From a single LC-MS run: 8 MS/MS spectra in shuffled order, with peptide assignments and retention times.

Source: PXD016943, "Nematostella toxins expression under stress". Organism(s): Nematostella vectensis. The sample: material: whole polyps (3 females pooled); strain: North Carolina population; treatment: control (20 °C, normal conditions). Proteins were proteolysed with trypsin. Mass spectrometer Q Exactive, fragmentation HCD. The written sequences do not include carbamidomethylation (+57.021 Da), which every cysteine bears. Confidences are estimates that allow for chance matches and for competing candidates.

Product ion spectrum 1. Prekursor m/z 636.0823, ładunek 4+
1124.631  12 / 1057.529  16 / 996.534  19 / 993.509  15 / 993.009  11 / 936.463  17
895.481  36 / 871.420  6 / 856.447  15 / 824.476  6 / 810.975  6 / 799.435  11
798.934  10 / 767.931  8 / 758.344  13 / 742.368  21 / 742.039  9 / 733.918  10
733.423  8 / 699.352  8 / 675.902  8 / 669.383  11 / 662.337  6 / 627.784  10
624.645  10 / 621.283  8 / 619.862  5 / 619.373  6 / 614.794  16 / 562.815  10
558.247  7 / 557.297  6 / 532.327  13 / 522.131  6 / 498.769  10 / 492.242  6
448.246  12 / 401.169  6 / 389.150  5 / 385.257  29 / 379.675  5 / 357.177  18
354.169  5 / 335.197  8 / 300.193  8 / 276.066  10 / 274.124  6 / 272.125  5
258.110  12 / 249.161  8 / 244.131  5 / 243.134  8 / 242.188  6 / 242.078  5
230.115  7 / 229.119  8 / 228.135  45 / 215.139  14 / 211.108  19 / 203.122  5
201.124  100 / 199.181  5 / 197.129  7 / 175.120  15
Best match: TVVQELCDMDLLKTPEHFPIR
How sure: near certain
Marked peaks: y1+ +R 175.120 | y3+ +PI 385.257 | y4+ +F 532.327 | y5+ +H 669.383 | y5++ 335.197 | y7+ +PE 895.481 | y7++ 448.246 | y8+ +T 996.534 | y8++ 498.769 | y9+ +K 1124.631 | y9++ 562.815 | y11++ +LL 675.902 | y12++ +D 733.423 | y13++ +M 798.934 | y14++ +D 856.447 | y15++ +C 936.463 | y15+++ 624.645 | y16++ +L 993.009 | y16+++ 662.337 | y17++ +E 1057.529 | b2+ +TV 201.124 | b3+ +V 300.193 | b5+ +QE 557.297 | internal-EL-CO 215.139 | internal-VQ 228.135 | internal-DL 229.119 | internal-QE-CO 230.115 | internal-LK 242.188 | internal-EL 243.134 | internal-QE 258.110 | internal-LC 274.124 | internal-CD 276.066 | internal-VQE 357.177 | internal-LCD 389.150 | internal-CDMD 522.131 | y13++ isotope 799.435 | y16++ isotope 993.509
RT: 113.7 min

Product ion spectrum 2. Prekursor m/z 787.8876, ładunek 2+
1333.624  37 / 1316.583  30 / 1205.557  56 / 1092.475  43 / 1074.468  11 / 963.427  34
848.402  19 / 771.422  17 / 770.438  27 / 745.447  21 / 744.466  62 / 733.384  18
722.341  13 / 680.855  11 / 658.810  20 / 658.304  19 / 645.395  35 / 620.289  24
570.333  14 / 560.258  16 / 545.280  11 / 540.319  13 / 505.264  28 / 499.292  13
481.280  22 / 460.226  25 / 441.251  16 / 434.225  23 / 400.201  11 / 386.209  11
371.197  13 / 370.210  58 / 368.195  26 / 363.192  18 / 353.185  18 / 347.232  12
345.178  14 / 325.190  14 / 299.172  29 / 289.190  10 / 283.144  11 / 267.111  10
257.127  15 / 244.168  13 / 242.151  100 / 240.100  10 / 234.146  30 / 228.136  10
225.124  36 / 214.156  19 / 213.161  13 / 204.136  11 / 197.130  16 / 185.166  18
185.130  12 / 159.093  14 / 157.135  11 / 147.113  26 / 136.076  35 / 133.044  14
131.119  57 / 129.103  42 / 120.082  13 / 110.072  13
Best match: LQQLEDDLDAAESK
How sure: near certain
Marked peaks: y1+ +K 147.113 | y2+ +S 234.146 | y3+ +E 363.192 | y4+ +A 434.225 | y5+ +A 505.264 | y6+ +D 620.289 | y7+ +L 733.384 | y8+ +D 848.402 | y9+ +D 963.427 | y10+ +E 1092.475 | y11+ +L 1205.557 | y12+ +Q 1333.624 | b2+ +LQ 242.151 | b3+ +Q 370.210 | y1-H2O+ 129.103 | y3-H2O+ 345.178 | y10-H2O+ 1074.468 | y12-NH3+ 1316.583 | y12-H2O++ 658.304 | y13-H2O++ 722.341 | b2-NH3+ 225.124 | b3-NH3+ 353.185 | a2+ 214.156 | internal-QQ 257.127 | internal-QLE 371.197 | y12-H2O++ isotope 658.810
RT: 81.9 min

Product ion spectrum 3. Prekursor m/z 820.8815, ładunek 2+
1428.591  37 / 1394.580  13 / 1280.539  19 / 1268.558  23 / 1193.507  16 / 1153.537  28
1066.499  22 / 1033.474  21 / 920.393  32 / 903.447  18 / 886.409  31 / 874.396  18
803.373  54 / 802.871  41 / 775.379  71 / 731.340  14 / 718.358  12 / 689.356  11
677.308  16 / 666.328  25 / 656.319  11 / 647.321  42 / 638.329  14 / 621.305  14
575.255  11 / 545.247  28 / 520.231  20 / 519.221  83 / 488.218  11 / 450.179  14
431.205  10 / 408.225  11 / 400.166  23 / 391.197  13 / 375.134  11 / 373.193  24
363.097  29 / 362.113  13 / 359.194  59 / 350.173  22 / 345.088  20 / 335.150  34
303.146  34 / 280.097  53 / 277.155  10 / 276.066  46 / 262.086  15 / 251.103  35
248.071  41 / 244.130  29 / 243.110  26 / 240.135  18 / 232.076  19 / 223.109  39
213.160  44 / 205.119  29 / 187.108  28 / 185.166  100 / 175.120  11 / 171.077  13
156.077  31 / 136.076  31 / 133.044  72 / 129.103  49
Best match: LVCDSYQGAKPAACT
How sure: near certain
Marked peaks: y2+ +CT 280.097 | y5+ +PAA 519.221 | y6+ +K 647.321 | y7+ +A 718.358 | y8+ +G 775.379 | y9+ +Q 903.447 | y10+ +Y 1066.499 | y11+ +S 1153.537 | y12+ +D 1268.558 | y13+ +C 1428.591 | b2+ +LV 213.160 | b3+ +C 373.193 | b4+ +D 488.218 | b5+ +S 575.255 | y2-H2O+ 262.086 | y9-NH3+ 886.409 | a2+ 185.166 | internal-PAA 240.135 | internal-CDS-H2O 345.088 | internal-CDS 363.097 | internal-VCD 375.134 | internal-PAAC 400.166 | C(cam) immonium 133.044 | Y immonium 136.076
RT: 45.0 min

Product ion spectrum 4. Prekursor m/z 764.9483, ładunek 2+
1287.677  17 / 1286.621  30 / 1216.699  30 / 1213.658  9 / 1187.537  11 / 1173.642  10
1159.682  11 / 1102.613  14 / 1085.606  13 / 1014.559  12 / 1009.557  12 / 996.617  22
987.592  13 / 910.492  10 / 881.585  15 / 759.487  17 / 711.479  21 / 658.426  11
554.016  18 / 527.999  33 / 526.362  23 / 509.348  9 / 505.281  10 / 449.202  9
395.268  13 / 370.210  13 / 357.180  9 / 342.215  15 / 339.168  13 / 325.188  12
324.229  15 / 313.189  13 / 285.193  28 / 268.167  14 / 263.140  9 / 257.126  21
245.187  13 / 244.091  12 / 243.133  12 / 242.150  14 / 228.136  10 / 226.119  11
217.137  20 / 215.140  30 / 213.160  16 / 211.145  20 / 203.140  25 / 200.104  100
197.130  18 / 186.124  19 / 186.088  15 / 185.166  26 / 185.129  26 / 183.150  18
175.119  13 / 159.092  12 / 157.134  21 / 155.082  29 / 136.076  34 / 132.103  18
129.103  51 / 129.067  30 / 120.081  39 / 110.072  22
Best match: GAALGYDGLGKPILAL
How sure: near certain
Marked peaks: y1+ +L 132.103 | y2+ +A 203.140 | y5+ +PIL 526.362 | y7+ +GK 711.479 | y9+ +GL 881.585 | y10+ +D 996.617 | y11+ +Y 1159.682 | y12+ +G 1216.699 | b2+ +GA 129.067 | b3+ +A 200.104 | b4+ +L 313.189 | b5+ +G 370.210 | b13+ 1213.658 | y2-H2O+ 185.129 | a4+ 285.193 | a5+ 342.215 | internal-GLG 228.136 | internal-ALG 242.150 | internal-PIL 324.229 | internal-PILA 395.268 | internal-LGYD 449.202 | Y immonium 136.076
RT: 118.1 min

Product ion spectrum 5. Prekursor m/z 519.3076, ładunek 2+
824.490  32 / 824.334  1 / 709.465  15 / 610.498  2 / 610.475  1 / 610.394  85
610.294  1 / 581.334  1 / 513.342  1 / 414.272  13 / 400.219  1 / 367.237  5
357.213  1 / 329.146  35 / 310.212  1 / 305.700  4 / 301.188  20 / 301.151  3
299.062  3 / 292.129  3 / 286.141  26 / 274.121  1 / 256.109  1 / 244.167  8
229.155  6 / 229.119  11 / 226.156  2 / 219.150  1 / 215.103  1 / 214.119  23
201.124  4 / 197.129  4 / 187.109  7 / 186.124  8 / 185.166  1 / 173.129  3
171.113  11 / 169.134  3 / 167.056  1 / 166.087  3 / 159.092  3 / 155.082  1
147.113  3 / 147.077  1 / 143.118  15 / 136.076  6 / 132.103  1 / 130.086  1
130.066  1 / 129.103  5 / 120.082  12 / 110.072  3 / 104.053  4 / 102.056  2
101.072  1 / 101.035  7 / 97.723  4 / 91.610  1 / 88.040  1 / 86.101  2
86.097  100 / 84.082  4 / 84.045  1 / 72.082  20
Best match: [+43.0058]-GLDVPVLGPK
How sure: very likely
Marked peaks: y1+ +K 147.113 | y2+ +P 244.167 | y3+ +G 301.188 | y4+ +L 414.272 | y5+ +V 513.342 | y6+ +P 610.394 | y6++ 305.700 | y7+ +V 709.465 | y8+ +D 824.490 | b1+ +[+43.0058]-G 101.035 | b2+ +L 214.119 | b3+ +D 329.146 | y1-H2O+ 129.103 | y1-NH3+ 130.086 | y2-H2O+ 226.156 | a2+ 186.124 | a3+ 301.151 | internal-LG-CO 143.118 | internal-GP 155.082 | internal-VP-CO 169.134 | internal-LG 171.113 | internal-DV-CO 187.109 | internal-VP 197.129 | internal-LD-CO 201.124 | internal-DV 215.103 | internal-LD 229.119 | internal-PVL 310.212 | internal-PVLG 367.237 | V immonium 72.082 | K-NH3 immonium 84.082 | L/I immonium 86.097 | D immonium 88.040
RT: 111.7 min

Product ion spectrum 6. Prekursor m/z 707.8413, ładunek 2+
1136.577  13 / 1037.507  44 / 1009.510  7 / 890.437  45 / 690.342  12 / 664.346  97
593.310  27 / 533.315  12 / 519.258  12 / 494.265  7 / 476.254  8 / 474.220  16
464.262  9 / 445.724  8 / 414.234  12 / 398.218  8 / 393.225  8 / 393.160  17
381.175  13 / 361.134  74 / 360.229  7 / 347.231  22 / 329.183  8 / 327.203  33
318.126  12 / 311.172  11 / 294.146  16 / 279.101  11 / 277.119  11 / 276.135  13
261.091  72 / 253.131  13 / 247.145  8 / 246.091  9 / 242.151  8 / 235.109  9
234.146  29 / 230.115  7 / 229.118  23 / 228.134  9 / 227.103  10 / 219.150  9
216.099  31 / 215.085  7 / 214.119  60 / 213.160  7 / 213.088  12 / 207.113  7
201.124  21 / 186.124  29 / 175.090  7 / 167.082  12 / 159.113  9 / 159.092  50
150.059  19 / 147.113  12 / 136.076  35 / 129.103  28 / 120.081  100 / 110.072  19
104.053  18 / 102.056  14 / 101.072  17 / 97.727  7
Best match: AAIHAEAPEFVEM
How sure: near certain
Marked peaks: y1+ +M 150.059 | y2+ +E 279.101 | b4+ 393.225 | b5+ +A 464.262 | b6+ +E 593.310 | b7+ +A 664.346 | b9+ +PE 890.437 | b9++ 445.724 | b10+ +F 1037.507 | b10++ 519.258 | b11+ +V 1136.577 | y2-H2O+ 261.091 | a10+ 1009.510 | E immonium 102.056 | M immonium 104.053 | H immonium 110.072 | F immonium 120.081
RT: 93.1 min

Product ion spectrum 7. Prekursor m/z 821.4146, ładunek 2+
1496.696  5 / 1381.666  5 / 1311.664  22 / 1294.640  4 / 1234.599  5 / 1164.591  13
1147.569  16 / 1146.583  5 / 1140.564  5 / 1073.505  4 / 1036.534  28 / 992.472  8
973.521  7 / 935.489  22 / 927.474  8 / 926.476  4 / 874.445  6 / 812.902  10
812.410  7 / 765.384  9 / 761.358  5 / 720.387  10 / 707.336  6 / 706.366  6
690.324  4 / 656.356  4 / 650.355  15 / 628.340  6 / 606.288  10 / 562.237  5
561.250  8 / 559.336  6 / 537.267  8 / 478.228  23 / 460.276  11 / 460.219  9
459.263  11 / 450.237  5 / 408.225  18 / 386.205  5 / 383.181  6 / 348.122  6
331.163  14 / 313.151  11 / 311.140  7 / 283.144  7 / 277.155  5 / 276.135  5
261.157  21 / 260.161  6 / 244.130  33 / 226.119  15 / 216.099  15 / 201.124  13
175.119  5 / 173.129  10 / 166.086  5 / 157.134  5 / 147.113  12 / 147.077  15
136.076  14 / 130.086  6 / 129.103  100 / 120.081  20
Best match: SDKFQTGLDLEFNK
How sure: near certain
Marked peaks: y1+ +K 147.113 | y2+ +N 261.157 | y3+ +F 408.225 | y4+ +E 537.267 | y5+ +L 650.355 | y6+ +D 765.384 | y8+ +GL 935.489 | y9+ +T 1036.534 | y10+ +Q 1164.591 | y11+ +F 1311.664 | y12++ +K 720.387 | b3+ +SDK 331.163 | b4+ +F 478.228 | b5+ +Q 606.288 | b6+ +T 707.336 | b9+ +GLD 992.472 | b11+ +LE 1234.599 | b12+ +F 1381.666 | y1-H2O+ 129.103 | y1-NH3+ 130.086 | y2-NH3+ 244.130 | y10-H2O+ 1146.583 | y10-NH3+ 1147.569 | y11-NH3+ 1294.640 | b3-H2O+ 313.151 | b4-H2O+ 460.219 | a4+ 450.237 | prec-H2O++ 812.410 | prec-NH3++ 812.902 | internal-FQ 276.135 | F immonium 120.081
RT: 87.4 min

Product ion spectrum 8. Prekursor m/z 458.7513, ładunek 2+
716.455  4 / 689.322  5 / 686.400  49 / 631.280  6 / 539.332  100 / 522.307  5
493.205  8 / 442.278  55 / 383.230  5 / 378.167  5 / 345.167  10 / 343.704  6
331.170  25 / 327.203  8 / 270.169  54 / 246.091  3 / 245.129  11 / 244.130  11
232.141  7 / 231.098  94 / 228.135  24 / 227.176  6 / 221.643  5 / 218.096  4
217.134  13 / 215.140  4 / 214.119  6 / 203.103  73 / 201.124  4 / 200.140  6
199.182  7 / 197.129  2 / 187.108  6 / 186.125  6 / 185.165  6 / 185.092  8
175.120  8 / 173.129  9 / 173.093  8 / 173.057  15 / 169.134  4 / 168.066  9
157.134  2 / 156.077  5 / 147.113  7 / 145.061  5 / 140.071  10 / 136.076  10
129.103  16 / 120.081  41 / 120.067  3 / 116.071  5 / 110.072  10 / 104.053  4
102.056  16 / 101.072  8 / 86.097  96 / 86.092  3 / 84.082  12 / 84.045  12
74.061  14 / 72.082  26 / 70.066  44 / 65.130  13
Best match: TEFPPLGR
How sure: very likely
Marked peaks: y1+ +R 175.120 | y2+ +G 232.141 | y4+ +PL 442.278 | y4++ 221.643 | y5+ +P 539.332 | y5++ 270.169 | y6+ +F 686.400 | y6++ 343.704 | b2+ +TE 231.098 | b3+ +F 378.167 | y5-NH3+ 522.307 | a1+ 74.061 | a2+ 203.103 | internal-FP-CO 217.134 | internal-FP 245.129 | P immonium 70.066 | E-H2O immonium 84.045 | L/I immonium 86.097 | E immonium 102.056 | F immonium 120.081
RT: 71.5 min